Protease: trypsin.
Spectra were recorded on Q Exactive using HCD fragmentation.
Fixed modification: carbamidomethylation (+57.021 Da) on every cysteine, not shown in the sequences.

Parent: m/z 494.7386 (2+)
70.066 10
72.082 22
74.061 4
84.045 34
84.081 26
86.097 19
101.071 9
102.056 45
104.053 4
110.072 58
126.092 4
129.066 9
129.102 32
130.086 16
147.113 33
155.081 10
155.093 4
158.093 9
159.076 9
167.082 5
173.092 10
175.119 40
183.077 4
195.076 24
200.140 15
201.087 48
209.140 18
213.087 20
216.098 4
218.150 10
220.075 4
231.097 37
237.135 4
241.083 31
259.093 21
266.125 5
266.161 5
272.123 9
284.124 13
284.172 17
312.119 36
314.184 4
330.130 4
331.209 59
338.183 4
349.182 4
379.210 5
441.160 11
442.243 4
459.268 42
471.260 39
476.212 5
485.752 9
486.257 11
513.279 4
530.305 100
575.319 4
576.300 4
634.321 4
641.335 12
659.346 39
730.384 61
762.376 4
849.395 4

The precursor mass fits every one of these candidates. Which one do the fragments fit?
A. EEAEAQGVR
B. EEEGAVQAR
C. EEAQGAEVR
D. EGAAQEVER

The answer is EEAEAQGVR, option A.

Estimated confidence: high
Identified fragments:
- y1+ +R, 175.12
- y3+ +GV, 331.21
- y4+ +Q, 459.27
- y5+ +A, 530.31
- y6+ +E, 659.35
- y7+ +A, 730.38
- b2+ +EE, 259.09
- b3+ +A, 330.13
- y1-NH3+, 158.09
- y3-NH3+, 314.18
- y4-NH3+, 442.24
- y5-NH3+, 513.28
- y6-H2O+, 641.34
- b2-H2O+, 241.08
- b3-H2O+, 312.12
- b4-H2O+, 441.16
- a1+, 102.06
- a2+, 231.10
- EA-CO internal, 173.09
- EA-H2O internal, 183.08
- EA internal, 201.09
- AEA internal, 272.12
- imm(V), 72.08
- imm(E-H2O), 84.05
- imm(Q), 101.07